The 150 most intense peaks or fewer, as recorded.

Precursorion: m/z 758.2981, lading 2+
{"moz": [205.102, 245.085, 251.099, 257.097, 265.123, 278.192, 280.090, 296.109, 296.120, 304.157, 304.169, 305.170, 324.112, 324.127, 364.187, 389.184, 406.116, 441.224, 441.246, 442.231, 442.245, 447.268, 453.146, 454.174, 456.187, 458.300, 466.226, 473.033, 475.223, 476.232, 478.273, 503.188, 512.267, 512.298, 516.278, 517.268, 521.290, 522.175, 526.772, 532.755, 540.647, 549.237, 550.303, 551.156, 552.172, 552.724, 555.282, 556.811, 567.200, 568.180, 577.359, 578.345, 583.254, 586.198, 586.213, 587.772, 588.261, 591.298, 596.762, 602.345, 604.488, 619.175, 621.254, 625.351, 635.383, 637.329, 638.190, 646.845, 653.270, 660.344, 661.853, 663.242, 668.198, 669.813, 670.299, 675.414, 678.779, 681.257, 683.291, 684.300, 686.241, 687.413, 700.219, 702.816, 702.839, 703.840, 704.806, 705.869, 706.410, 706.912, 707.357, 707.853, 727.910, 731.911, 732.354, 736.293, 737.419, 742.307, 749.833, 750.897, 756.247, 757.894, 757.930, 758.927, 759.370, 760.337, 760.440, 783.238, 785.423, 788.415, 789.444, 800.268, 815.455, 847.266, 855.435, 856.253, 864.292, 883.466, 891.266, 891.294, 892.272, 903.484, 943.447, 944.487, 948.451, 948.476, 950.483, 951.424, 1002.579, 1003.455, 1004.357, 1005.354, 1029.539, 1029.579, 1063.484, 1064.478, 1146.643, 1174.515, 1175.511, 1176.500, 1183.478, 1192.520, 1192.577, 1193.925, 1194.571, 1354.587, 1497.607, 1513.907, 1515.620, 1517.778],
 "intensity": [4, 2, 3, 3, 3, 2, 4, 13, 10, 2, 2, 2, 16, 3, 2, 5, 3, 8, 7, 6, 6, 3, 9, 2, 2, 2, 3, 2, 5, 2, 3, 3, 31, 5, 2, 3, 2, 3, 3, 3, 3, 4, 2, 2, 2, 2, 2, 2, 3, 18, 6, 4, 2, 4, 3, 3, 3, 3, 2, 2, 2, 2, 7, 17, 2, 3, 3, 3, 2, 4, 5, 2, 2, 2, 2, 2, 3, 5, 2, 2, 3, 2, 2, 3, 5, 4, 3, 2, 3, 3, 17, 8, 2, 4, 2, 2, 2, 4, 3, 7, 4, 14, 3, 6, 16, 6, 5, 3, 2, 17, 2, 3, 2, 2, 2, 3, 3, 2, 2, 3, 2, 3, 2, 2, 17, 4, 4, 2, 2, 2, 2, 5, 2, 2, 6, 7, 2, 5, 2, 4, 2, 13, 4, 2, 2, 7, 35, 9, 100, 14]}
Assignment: C[+57.0215]YEDC[+57.0215]YLAHER
Probability: 0.99
Mods: carbamidomethylation on C1 and carbamidomethylation on C5
Mass error: -6.7 ppm
Share of listed intensity explained: 34%
Bonds covered: 8 of 10
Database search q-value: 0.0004
Precursor neutral mass: 1514.582 Da
Residues the ladder does not order: C1-Y2, E10-R11
What each peak is: y2 +ER = 304.157; y3 +H = 441.224; y4 +A = 512.267; y5 +L = 625.351; y6 +Y = 788.415; y7 +C[+57.0215] = 948.451; y8 +D = 1063.484; y9 +E = 1192.520; y9 2+ = 596.762; b3 +C[+57.0215]YE = 453.146; b4 +D = 568.180; b6 +C[+57.0215]Y = 891.266; b7 +L = 1004.357; y9-H2O = 1174.515; y9-NH3 2+ = 588.261; a2 = 296.109; parent = 1515.620; y9-H2O iso1 = 1175.511

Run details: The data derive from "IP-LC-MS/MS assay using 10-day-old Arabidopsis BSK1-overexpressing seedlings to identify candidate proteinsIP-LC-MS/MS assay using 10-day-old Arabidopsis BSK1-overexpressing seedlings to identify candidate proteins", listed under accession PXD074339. Species sampled: Arabidopsis thaliana. Experimental condition: material: seedlings; time: 10 days; extract: anti-GFP immunoprecipitation. The proteins underwent trypsin digestion. Fragmentation: CID; instrument: timsTOF Pro.